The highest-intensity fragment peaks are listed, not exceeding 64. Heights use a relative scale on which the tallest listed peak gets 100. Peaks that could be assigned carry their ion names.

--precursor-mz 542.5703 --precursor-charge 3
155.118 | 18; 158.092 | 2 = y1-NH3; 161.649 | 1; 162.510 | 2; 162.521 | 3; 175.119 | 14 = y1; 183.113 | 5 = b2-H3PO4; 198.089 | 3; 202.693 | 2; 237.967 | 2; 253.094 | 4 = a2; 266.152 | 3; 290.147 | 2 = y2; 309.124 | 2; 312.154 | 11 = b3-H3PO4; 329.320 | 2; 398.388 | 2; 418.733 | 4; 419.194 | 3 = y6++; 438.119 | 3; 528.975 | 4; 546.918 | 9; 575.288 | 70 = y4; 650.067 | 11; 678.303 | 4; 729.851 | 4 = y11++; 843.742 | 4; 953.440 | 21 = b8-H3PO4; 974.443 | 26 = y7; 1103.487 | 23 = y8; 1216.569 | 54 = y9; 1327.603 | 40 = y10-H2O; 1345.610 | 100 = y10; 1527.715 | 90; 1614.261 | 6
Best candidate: S[Phospho]IELEHFDERDR
Probability: 99%
Chemical formula: C65H101N20O27P
Precursor error: +0.5 ppm
Cleavages seen: 9 of 11
Source protein: Serine/threonine-protein kinase DCLK2 (LOC113088990, A0A6P6NRY2)
Order not fixed by the main ion series: F7-D8, E9-R10

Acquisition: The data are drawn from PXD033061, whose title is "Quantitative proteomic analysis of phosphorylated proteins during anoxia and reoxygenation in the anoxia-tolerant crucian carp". Species: Carassius carassius. The sample: material: brain; extract: phosphopeptides (TiO2 enrichment). The proteins were cleaved with trypsin. The instrument used was Q Exactive.